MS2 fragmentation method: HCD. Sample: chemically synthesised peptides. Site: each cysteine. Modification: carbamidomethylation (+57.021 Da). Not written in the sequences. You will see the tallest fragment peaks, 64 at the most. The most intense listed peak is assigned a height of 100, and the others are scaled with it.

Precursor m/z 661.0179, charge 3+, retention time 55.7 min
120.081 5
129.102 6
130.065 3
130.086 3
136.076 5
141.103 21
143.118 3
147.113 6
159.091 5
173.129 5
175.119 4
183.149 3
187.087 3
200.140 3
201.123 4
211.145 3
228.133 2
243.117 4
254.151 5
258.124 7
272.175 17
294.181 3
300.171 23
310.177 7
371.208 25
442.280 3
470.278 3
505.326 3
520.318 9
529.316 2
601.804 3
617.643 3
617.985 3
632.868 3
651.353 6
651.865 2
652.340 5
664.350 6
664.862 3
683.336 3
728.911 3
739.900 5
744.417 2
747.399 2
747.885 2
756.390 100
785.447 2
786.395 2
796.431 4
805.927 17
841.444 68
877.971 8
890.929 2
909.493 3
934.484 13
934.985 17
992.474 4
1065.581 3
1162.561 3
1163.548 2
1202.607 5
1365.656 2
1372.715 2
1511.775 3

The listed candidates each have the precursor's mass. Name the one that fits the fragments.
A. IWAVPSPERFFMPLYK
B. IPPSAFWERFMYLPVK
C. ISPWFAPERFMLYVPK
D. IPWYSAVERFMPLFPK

Candidate A: IWAVPSPERFFMPLYK. Matched b and y ion counts: 13 for A, 3 for B, 3 for C and 3 for D.

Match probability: 99%
Peak identities:
147.113	y1
310.177	y2
520.318	y4
651.353	y5
664.350	y10++
1511.775	y12
756.390	y12++
805.927	y13++
841.444	y14++
934.484	y15++
300.171	b2
371.208	b3
470.278	b4
129.102	y1-H2O
130.086	y1-NH3
747.885	y12-NH3++
272.175	a2
442.280	a4
183.149	int PL-CO
211.145	int PL
258.124	int WA
120.081	imm. F
136.076	imm. Y
159.091	imm. W
934.985	y15++ iso1